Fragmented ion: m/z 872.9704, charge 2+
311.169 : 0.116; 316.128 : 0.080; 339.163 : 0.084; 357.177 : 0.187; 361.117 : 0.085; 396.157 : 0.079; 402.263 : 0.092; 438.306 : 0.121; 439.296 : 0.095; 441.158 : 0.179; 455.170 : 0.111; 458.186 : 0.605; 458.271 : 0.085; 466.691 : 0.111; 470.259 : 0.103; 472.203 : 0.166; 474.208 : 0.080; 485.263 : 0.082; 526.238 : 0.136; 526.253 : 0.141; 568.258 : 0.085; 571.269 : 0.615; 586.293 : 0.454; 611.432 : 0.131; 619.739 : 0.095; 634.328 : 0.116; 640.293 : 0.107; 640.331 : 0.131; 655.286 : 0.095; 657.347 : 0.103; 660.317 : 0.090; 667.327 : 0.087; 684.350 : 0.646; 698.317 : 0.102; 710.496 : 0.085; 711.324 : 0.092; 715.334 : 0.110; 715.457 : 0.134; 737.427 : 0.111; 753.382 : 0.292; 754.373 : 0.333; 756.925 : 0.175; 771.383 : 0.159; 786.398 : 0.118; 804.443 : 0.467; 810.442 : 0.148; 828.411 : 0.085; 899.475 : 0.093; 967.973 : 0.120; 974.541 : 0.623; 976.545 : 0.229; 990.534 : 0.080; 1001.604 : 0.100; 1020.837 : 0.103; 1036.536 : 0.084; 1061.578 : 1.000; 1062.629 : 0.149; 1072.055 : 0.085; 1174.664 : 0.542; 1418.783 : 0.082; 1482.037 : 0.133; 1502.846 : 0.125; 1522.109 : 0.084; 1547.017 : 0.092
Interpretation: VDNELLSGLSQLESLK (0.90)
Mods: none; Calculated monoisotopic mass: 1743.9254 Da; Explained intensity: 50%; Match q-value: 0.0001; Order not fixed by the main ion series: V1-E4, S10-K16
What each peak is: 339.163 -> internal-NEL-H2O | 357.177 -> internal-NEL | 441.158 -> b_4-NH3 | 458.186 -> b_4 | 470.259 -> internal-NELL | 472.203 -> internal-DNEL | 571.269 -> b_5 | 667.327 -> b_6-NH3 | 684.350 -> b_6 | 753.382 -> b_7-H2O | 771.383 -> b_7 | 804.443 -> y_7 | 828.411 -> b_8 | 974.541 -> y_9 | 1061.578 -> y_10 | 1174.664 -> y_11

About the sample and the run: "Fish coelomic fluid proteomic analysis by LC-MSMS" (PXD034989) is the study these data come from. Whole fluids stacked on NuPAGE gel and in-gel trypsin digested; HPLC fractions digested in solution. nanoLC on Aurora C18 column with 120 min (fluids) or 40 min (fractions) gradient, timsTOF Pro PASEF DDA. Cleavage enzyme: trypsin. The data come from timsTOF Pro.